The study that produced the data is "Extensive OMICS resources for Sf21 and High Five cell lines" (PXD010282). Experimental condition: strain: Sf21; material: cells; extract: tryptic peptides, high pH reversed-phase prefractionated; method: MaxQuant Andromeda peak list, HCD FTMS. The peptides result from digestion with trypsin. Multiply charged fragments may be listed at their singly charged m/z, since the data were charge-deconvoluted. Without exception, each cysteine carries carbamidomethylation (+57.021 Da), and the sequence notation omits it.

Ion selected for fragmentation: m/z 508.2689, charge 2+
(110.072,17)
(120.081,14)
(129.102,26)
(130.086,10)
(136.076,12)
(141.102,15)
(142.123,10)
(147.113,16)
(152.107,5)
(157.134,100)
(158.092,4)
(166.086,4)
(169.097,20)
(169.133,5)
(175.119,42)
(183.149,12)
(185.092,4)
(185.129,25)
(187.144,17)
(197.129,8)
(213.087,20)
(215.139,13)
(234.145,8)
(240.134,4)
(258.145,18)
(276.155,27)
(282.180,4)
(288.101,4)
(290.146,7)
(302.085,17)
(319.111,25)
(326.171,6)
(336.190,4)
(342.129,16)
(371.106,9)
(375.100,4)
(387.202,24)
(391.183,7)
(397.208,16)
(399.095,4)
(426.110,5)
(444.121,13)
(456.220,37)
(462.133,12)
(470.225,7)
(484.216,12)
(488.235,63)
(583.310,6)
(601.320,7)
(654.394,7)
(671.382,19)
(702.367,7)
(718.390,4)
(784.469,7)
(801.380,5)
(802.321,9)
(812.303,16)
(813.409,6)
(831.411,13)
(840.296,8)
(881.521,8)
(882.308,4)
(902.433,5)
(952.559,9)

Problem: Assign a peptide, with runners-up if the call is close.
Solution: AIETLPDEK
Match confidence: very strong, 99%
Close rivals: none in contention

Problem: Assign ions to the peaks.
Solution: y1-H2O 129.102; y1-NH3 130.086; y1 147.113; a2 157.134; b2 185.129; y2-H2O 258.145; y2 276.155; int. LPD 326.171; int. PDE 342.129; y3 391.183; b4-H2O 397.208; y4-H2O 470.225; y4 488.235; y5-H2O 583.310; y5 601.320; y6 702.367; y7 831.411

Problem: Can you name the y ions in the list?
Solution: y1, y2, y3, y4, y5, y6 and y7.